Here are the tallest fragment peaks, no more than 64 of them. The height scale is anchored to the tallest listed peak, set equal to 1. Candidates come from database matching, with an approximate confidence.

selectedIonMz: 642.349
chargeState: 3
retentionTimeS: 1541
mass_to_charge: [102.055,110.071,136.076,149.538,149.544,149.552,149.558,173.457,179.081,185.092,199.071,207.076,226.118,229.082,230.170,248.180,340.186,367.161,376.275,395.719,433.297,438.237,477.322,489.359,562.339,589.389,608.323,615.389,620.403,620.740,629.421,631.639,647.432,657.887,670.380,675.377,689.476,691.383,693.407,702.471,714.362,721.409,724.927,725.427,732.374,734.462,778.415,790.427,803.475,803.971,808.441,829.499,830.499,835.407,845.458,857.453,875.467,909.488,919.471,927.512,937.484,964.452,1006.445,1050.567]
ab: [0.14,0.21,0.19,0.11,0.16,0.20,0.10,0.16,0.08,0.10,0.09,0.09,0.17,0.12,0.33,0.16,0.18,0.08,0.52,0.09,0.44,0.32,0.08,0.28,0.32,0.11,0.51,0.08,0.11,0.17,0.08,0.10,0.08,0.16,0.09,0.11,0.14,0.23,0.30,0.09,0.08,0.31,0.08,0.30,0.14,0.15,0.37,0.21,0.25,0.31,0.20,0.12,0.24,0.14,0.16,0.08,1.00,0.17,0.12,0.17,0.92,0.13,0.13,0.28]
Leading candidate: [TMT6plex]-SSGFISELPSEEGK[TMT6plex]
Estimated confidence: firm, 99%
Modifications: a TMT 6/10/11-plex tag on the N-terminus and a TMT 6/10/11-plex tag on K14
Source protein: F-actin-uncapping protein LRRC16A (CARMIL1, Q5VZK9)
Protein positions: 967-980
Protein's organism: Homo sapiens
Observed mass: 1924.025 Da
Peaks accounted for: 102.055 Imm-E, 185.092 int. PS, 230.170 intact tag, 340.186 int. ELP, 376.275 y1, 433.297 y2, 438.237 y6 2+, 562.339 y3, 608.323 b4, 691.383 y4, 721.409 b5, 778.415 y5, 790.427 b6-H2O, 808.441 b6, 857.453 y6-H2O, 875.467 y6, 909.488 a7, 919.471 b7-H2O, 937.484 b7, 1050.567 b8

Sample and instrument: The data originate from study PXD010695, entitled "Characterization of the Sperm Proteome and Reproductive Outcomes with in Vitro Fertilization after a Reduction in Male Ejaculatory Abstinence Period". organism=Homo sapiens. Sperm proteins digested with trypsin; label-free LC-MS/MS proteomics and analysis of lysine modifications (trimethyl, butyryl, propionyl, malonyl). Recorded for this sample: material: sperm from semen; clinical group: normal. The peptides come from proteins digested with trypsin. Spectra from Orbitrap Fusion, fragmentation method HCD.